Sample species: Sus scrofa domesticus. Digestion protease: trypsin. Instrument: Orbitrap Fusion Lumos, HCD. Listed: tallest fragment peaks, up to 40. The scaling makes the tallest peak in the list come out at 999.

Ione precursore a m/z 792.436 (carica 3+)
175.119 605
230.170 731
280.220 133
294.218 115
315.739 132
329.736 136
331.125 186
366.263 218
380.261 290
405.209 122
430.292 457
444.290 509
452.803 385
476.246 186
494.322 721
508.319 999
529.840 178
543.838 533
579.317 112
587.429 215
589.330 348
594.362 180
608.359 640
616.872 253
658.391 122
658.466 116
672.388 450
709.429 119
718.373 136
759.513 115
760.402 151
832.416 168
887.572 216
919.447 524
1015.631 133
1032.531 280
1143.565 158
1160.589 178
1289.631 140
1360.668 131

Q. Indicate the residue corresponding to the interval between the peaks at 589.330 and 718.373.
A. Measured gap 129.043 versus residue mass 129.043: a match to glutamate (E).

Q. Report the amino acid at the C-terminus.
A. R, arginine.

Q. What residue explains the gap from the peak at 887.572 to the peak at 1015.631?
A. Difference 128.059, in line with glutamine (Q) (residue mass 128.059).

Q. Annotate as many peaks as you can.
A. 175.119 = y1, 405.209 = y3, 476.246 = y4, 589.330 = y5, 718.373 = y6, 832.416 = y7, 919.447 = y8, 1032.531 = y9, 1160.589 = y10, 1289.631 = y11, 1360.668 = y12, 587.429 = b1, 294.218 = b1++, 658.466 = b2, 329.736 = b2++, 759.513 = b3, 380.261 = b3++, 887.572 = b4, 444.290 = b4++, 1015.631 = b5, 508.319 = b5++, 543.838 = b6++, 608.359 = b7++, 672.388 = b8++, 1143.565 = y10-NH3, 331.125 = internal SNE, 230.170 = whole tag

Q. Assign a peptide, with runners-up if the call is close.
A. [TMT6plex]-K[TMT6plex]ATQQAEQLSNELATER - confident

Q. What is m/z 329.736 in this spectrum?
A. At m/z 329.736 the ion is b2++, which denotes the first 2 residues (KA), charge 2+.

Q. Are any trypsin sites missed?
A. Number missed: 1, directly after K1.